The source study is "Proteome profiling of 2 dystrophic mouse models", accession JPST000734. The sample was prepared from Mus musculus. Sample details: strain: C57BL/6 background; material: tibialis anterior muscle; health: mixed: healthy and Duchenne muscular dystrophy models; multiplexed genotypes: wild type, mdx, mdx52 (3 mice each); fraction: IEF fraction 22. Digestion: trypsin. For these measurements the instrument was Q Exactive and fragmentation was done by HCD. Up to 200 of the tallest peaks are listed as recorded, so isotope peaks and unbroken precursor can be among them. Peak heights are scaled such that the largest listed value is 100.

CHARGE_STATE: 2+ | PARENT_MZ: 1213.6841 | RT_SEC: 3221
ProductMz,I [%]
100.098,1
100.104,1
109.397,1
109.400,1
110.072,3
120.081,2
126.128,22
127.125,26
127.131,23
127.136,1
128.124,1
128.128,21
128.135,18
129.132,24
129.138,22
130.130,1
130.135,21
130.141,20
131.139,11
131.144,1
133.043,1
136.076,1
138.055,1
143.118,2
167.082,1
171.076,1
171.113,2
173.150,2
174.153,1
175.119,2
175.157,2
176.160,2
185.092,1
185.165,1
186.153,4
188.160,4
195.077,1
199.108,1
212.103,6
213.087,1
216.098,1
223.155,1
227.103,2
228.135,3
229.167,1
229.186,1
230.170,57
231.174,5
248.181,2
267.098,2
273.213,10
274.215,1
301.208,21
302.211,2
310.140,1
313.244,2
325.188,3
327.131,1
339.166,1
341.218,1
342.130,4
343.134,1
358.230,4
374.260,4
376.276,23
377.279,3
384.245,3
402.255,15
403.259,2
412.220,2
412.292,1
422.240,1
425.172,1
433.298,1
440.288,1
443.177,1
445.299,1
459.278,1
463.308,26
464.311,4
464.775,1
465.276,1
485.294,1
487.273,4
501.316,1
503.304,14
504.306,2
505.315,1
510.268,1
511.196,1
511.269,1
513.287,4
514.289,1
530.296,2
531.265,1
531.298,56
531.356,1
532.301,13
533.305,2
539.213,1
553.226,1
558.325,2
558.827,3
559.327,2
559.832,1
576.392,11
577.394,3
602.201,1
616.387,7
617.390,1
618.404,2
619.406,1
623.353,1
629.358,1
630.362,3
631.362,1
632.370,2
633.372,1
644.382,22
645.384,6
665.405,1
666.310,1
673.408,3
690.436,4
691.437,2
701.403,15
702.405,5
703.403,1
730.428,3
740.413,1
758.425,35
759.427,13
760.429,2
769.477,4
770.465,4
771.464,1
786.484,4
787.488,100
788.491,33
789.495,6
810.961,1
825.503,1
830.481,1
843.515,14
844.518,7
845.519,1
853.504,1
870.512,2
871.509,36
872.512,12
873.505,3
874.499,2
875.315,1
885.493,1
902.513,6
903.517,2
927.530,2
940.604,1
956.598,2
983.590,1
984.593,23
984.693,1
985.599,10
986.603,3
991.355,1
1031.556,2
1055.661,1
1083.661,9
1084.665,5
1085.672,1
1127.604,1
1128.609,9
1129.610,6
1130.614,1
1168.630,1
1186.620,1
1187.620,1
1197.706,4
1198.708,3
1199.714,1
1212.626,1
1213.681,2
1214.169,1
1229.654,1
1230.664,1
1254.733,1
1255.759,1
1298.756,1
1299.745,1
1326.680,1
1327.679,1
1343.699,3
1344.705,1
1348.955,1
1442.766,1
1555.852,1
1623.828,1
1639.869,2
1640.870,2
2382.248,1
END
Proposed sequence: [TMT6plex]-ATEIGGILVNTPEDPNLSK[TMT6plex], 0.99
Molecular formula: C101[13C]8H182N24[15N]2O35
Precursor error: +2.7 ppm
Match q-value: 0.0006
From protein: Bifunctional epoxide hydrolase 2 (Ephx2, P34914)
Protein positions: 421-439
Organism: Mus musculus
Neutral mass: 2425.354 Da
Stretches of unproven order: none
Ion assignments: 126.128 [reporter] | 127.125 [reporter] | 127.131 [reporter] | 127.136 [reporter] | 128.124 [reporter] | 128.128 [reporter] | 128.135 [reporter] | 129.132 [reporter] | 129.138 [reporter] | 130.130 [reporter] | 130.135 [reporter] | 130.141 [reporter] | 131.139 [reporter] | 131.144 [reporter] | 143.118 [IG-CO internal] | 171.113 [IG internal] | 185.092 [DP-CO internal] | 199.108 [TP internal] | 212.103 [PN internal] | 213.087 [DP internal] | 216.098 [NT internal] | 227.103 [PE internal] | 228.135 [NL internal] | 230.170 [cleaved tag] | 231.174 [cleaved tag+i] | 273.213 [a1] | 274.215 [a1+i] | 301.208 [b1] | 302.211 [b1+i] | 325.188 [PNL internal] | 327.131 [DPN internal] | 341.218 [IGGI internal] | 342.130 [PED internal] | 343.134 [PED internal+i] | 374.260 [a2] | 376.276 [y1] | 377.279 [y1+i] | 384.245 [b2-H2O] | 402.255 [b2] | 403.259 [b2+i] | 412.220 [VNTP internal] | 440.288 [ILVN internal] | 443.177 [TPED internal] | 445.299 [y2-H2O] | 463.308 [y2] | 464.311 [y2+i] | 503.304 [a3] | 504.306 [a3+i] | 513.287 [b3-H2O] | 514.289 [b3-H2O+i] | 531.298 [b3] | 532.301 [b3+i] | 533.305 [b3+2i] | 553.226 [PEDPN internal] | 576.392 [y3] | 577.394 [y3+i] | 616.387 [a4] | 617.390 [a4+i] | 644.382 [b4] | 645.384 [b4+i] | 666.310 [PEDPNL internal] | 673.408 [y4-NH3] | 690.436 [y4] | 691.437 [y4+i] | 701.403 [b5] | 702.405 [b5+i] | 703.403 [b5+2i] | 730.428 [a6] | 740.413 [b6-H2O] | 758.425 [b6] | 759.427 [b6+i] | 760.429 [b6+2i] | 769.477 [y5-H2O] | 770.465 [y5-NH3] | 771.464 [y5-NH3+i] | 787.488 [y5] | 788.491 [y5+i] | 789.495 [y5+2i] | 843.515 [a7] | 844.518 [a7+i] | 845.519 [a7+2i] | 853.504 [b7-H2O] | 871.509 [b7] | 872.512 [b7+i] | 885.493 [y6-NH3] | 902.513 [y6] | 903.517 [y6+i] | 956.598 [a8] | 984.593 [b8] | 985.599 [b8+i] | 986.603 [b8+2i] | 1031.556 [y7] | 1055.661 [a9] | 1083.661 [b9] | 1084.665 [b9+i] | 1085.672 [b9+2i] | 1128.609 [y8] | 1129.610 [y8+i] | 1130.614 [y8+2i] | 1197.706 [b10] | 1198.708 [b10+i] | 1199.714 [b10+2i] | 1213.681 [parent(2+)] | 1229.654 [y9] | 1298.756 [b11] | 1326.680 [y10-NH3] | 1327.679 [y10-NH3+i] | 1343.699 [y10] | 1344.705 [y10+i] | 1442.766 [y11] | 1555.852 [y12] | 1639.869 [b14] | 1640.870 [b14+i]